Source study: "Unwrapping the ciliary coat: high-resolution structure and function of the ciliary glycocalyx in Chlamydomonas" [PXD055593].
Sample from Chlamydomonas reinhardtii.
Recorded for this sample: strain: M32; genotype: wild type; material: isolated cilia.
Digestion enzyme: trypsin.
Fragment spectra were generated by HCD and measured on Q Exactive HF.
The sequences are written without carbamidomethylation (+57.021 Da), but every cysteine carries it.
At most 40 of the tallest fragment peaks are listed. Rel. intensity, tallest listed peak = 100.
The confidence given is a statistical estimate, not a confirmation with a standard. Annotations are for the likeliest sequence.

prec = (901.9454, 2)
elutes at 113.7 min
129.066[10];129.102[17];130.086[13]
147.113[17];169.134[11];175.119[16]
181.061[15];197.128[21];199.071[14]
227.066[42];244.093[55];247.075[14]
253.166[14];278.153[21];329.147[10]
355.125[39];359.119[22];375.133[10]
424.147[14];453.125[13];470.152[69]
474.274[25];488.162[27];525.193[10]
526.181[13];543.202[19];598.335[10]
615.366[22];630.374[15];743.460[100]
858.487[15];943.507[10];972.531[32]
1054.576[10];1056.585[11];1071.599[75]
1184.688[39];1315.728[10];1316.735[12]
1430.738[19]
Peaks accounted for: 147.11 [y1 +K], 278.15 [y2 +M], 474.27 [y4 +PV], 630.37 [y5 +R], 743.46 [y6 +I], 858.49 [y7 +D], 972.53 [y8 +N], 1071.60 [y9 +V], 1184.69 [y10 +I], 1315.73 [y11 +M], 1430.74 [y12 +D], 488.16 [b4], 129.10 [y1-H2O], 130.09 [y1-NH3], 1054.58 [y9-NH3], 227.07 [b2-H2O], 355.13 [b3-H2O], 470.15 [b4-H2O], 169.13 [PV-CO internal], 197.13 [PV internal], 244.09 [DQ internal], 247.08 [DM internal], 329.15 [VND internal], 359.12 [DQD internal], 375.13 [QDM internal], 1316.74 [y11 M+1]
Top hit: EDQDMIVNDIRPVMK, 99%
Modified residues: none | Molecular formula: C75H127N21O26S2 | Error: +3.3 ppm | Intensity explained: 79% | Backbone bonds with an ion: 11 of 14 | Observed mass: 1801.876 Da | Stretches of unproven order: E1-Q3, P12-V13